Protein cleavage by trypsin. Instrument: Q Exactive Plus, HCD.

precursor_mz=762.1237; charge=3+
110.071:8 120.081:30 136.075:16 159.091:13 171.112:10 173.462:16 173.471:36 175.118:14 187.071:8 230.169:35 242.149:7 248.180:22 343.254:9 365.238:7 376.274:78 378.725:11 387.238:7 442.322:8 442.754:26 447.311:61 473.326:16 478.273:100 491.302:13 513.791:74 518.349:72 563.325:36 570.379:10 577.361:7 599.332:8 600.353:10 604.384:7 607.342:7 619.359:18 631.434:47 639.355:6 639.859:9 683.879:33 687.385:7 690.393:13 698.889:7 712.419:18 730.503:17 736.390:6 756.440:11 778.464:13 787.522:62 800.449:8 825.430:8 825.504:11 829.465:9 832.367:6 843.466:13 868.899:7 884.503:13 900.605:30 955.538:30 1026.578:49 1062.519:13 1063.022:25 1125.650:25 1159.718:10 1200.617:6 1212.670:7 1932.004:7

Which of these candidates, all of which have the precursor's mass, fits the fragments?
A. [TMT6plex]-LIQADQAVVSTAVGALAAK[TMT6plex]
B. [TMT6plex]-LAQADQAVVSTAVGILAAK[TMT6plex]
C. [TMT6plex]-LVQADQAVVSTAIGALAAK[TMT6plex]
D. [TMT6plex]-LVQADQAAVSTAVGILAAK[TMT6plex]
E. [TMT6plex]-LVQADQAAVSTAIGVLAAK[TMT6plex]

E, [TMT6plex]-LVQADQAAVSTAIGVLAAK[TMT6plex]. A count of matched b and y ions gives 5 for A, 10 for B, 10 for C, 15 for D and 17 for E.

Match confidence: 99%
Fragment assignments: {"171.11": "int AV", "187.07": "int AD", "230.17": "tag ion", "242.15": "int AAV", "343.25": "b1", "376.27": "y1", "442.32": "b2", "447.31": "y2", "518.35": "y3", "570.38": "b3", "631.43": "y4", "730.50": "y5", "756.44": "b5", "787.52": "y6", "884.50": "b6", "900.61": "y7", "955.54": "b7", "1026.58": "b8", "1125.65": "b9", "1159.72": "y10", "1212.67": "b10"}